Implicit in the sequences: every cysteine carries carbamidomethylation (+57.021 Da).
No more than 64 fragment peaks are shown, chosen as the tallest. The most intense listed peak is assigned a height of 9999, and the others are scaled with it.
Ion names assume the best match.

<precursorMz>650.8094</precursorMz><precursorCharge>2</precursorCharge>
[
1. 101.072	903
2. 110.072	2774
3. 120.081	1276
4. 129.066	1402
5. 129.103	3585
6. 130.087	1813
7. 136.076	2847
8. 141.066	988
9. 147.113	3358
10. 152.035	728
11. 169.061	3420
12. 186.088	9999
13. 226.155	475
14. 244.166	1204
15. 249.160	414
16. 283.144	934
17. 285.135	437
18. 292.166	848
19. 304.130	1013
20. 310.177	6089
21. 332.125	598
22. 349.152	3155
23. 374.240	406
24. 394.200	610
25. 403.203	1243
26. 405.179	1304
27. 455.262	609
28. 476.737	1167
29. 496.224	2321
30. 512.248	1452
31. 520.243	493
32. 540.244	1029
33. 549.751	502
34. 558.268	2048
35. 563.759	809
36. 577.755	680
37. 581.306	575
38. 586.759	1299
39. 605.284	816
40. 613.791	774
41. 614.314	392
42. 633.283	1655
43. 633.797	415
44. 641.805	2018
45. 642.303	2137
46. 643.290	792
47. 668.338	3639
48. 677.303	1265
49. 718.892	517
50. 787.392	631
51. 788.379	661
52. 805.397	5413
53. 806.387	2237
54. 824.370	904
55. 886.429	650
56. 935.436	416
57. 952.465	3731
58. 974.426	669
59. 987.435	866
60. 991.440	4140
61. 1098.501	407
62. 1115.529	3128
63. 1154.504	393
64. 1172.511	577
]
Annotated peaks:
y1 +K: 147.113
y2 +Y: 310.177
y4 +RD: 581.306
y5 +S: 668.338
y6 +H: 805.397
y6²⁺: 403.203
y7 +F: 952.465
y7²⁺: 476.737
y8 +Y: 1115.529
y8²⁺: 558.268
b2 +GQ: 186.088
b3 +Y: 349.152
b4 +F: 496.224
b5 +H: 633.283
b8 +SRD: 991.440
b9 +Y: 1154.504
b9²⁺: 577.755
y1-H2O: 129.103
y1-NH3: 130.087
y2-H2O: 292.166
y6-H2O: 787.392
y6-H2O²⁺: 394.200
y7-NH3: 935.436
y8-NH3: 1098.501
y8-NH3²⁺: 549.751
y9-NH3²⁺: 613.791
b2-NH3: 169.061
b3-NH3: 332.125
a5: 605.284
p-H2O²⁺: 641.805
int(FH): 285.135
Q immonium: 101.072
H immonium: 110.072
F immonium: 120.081
Y immonium: 136.076
p-H2O²⁺ M+1: 642.303
What it could be:
* GQYFHSRDYK: very strong, 99%
Modified residues: none; Chemical formula: C59H81N17O17; Explained intensity: 76%; Backbone bonds with an ion: 7 of 9; Protein match: Flavin-containing monooxygenase 5 (FMO5, P49326); Protein positions: 169-178; Protein's organism: Homo sapiens; Observed mass: 1299.604 Da; Stretches of unproven order: G1-Q2, R7-D8

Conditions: Source organism: Homo sapiens. Cleaved with trypsin. Fragmentation was done with HCD.